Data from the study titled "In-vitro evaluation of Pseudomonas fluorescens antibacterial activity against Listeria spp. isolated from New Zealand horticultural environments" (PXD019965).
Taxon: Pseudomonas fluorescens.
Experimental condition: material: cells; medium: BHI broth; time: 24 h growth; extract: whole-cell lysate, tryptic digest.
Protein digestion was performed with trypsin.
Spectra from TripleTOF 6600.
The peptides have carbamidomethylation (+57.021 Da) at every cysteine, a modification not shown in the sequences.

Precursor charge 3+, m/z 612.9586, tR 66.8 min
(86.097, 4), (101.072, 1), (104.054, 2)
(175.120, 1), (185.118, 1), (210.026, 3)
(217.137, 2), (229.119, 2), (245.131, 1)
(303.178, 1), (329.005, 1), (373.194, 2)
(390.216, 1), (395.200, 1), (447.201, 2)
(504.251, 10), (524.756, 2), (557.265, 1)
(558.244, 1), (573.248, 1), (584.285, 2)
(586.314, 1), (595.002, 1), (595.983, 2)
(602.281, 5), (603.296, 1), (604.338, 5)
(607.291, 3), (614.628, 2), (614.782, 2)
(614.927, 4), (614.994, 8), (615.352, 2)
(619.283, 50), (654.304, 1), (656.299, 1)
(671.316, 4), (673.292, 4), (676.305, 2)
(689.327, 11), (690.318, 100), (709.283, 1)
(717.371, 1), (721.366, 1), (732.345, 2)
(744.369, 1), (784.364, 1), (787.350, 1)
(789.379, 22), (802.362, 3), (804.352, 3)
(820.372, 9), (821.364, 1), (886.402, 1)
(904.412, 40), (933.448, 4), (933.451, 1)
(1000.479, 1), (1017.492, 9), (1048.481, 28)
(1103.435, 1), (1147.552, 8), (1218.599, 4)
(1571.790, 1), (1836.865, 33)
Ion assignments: y1 175.120; y3 303.178; y4 390.216; y5 504.251; y6 619.283; y7 690.318; y8 789.379; y8++ 395.200; y9 904.412; y10 1017.492; b2 245.131; b3 373.194; b6 689.327; b7 820.372; b8 933.451; b9 1048.481; b10 1147.552; b11 1218.599; y7-NH3 673.292; y9-H2O 886.402; y10-NH3 1000.479; b5-H2O 584.285; b6-H2O 671.316; b7-H2O 802.362; a2 217.137; p-NH3+++ 607.291; p 1836.865; internal LD 229.119; L/I immonium 86.097; Q immonium 101.072; M immonium 104.054
Best candidate: MIQTQSMLDVADNSGAR
Estimated confidence: 99%
Modified residues: none; Calculated mass: 1835.8506 Da; Intensity explained: 84%; Bonds covered: 12 of 16; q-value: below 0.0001; Order not shown by the fragments: M1-I2, T4-S6, G15-A16